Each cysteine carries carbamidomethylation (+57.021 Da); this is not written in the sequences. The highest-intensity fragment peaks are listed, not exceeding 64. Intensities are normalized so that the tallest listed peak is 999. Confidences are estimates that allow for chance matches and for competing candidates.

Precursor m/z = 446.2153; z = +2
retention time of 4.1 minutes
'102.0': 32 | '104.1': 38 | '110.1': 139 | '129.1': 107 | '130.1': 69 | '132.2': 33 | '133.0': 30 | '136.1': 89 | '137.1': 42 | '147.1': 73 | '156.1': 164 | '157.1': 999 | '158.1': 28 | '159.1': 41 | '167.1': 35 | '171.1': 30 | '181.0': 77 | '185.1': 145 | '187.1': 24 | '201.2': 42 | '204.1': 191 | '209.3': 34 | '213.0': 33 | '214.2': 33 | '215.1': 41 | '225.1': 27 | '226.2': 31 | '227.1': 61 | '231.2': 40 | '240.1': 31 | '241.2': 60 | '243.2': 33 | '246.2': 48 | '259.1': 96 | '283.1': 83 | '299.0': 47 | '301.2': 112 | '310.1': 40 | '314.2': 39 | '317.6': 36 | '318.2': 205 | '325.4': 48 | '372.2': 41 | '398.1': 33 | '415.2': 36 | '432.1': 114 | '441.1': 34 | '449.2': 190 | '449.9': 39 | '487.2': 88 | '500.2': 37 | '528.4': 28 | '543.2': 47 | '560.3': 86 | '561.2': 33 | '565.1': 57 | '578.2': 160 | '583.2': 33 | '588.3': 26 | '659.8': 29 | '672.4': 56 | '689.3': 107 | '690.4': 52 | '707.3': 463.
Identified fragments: 147.1 [y1], 204.1 [y2], 318.2 [y3], 449.2 [y4], 578.2 [y5], 707.3 [y6], 185.1 [b2], 314.2 [b3], 129.1 [y1-H2O], 187.1 [y2-NH3], 301.2 [y3-NH3], 432.1 [y4-NH3], 560.3 [y5-H2O], 689.3 [y6-H2O], 167.1 [b2-H2O], 157.1 [a2], 104.1 [imm M]
Peptide candidates:
#1 AIEEMNGK (prob. 99%)
PTMs: none; Share of listed intensity explained: 57%; Backbone bonds with an ion: 6 of 7; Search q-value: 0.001; Observed mass: 890.416 Da; Order not shown by the fragments: A1-I2

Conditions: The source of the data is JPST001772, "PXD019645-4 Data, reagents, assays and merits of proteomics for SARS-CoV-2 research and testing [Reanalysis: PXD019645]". The enzyme used for digestion was trypsin. Acquisition was done on Orbitrap Fusion Lumos. MS2 resolution: low (0.5 m/z tolerance).